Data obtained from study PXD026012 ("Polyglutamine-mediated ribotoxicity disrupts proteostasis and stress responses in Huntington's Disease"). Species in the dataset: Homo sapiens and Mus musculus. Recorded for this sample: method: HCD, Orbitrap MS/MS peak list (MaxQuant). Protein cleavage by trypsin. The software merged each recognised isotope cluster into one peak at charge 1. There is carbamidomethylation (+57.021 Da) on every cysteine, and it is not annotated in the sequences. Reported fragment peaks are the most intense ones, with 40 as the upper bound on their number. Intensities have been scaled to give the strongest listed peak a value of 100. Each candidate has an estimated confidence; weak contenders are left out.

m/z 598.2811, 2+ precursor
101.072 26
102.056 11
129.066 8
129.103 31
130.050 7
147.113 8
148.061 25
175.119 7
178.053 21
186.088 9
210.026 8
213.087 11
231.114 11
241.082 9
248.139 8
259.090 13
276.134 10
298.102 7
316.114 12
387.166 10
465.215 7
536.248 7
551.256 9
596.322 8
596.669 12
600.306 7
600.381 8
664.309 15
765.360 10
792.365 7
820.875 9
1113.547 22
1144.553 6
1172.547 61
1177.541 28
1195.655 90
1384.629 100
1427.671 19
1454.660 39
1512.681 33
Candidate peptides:
1. QFQQGAAGNM(+15.99)K (90%)
Modifications: oxidation on M10; Error: +2.1 ppm; Intensity explained: 18%; Backbone bonds with an ion: 6 of 10; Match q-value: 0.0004; Order taken from the database: Q1-F2, G5-A6, G8-M10
Peak annotations: {"129.103": "y1-H2O", "101.072": "a1", "664.309": "y7", "276.134": "b2", "387.166": "b3-NH3", "147.113": "y1", "248.139": "a2", "600.306": "y7-CH4SO", "792.365": "y8", "465.215": "y4", "536.248": "y5"}